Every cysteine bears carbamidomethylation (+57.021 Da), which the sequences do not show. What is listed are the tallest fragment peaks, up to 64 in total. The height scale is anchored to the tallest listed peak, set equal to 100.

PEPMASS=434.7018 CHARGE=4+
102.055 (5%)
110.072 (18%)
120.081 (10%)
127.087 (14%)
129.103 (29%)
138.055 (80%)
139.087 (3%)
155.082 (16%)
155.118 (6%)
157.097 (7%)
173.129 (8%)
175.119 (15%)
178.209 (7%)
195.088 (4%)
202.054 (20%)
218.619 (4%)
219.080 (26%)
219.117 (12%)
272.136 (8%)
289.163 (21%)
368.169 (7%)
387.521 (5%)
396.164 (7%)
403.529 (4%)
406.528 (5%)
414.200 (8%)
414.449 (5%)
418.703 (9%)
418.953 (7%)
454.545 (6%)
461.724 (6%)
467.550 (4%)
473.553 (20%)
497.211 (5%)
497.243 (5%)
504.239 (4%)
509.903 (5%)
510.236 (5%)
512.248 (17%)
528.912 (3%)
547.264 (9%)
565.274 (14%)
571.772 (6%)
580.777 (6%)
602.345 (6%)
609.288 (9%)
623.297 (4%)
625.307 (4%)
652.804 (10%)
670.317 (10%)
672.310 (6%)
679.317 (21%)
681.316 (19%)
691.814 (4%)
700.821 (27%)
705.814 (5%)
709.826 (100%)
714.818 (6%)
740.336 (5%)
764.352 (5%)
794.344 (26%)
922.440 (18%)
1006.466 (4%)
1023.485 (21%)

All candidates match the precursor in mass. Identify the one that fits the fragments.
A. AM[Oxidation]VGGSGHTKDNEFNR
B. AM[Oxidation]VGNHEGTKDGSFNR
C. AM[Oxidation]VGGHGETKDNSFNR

A.

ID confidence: confident
Fragment matches: y1 (175.119), y2 (289.163), y3++ (218.619), y4 (565.274), y5 (679.317), y6 (794.344), y7 (922.440), y7++ (461.724), y8 (1023.485), y8++ (512.248), y9++ (580.777), y9+++ (387.521), y10++ (609.288), y10+++ (406.528), y11++ (652.804), y12++ (681.316), y12+++ (454.545), y13++ (709.826), y13+++ (473.553), b2 (219.080), y2-NH3 (272.136), y4-H2O (547.264), y8-NH3 (1006.466), y9-H2O++ (571.772), y12-H2O++ (672.310), y13-H2O++ (700.821), b2-CH4SO (155.082), prec-CH4SO++++ (418.703), internal VG-CO (129.103), internal VG (157.097), internal GH (195.088), imm E (102.055), imm H (110.072), imm F (120.081), prec-CH4SO++++ iso1 (418.953)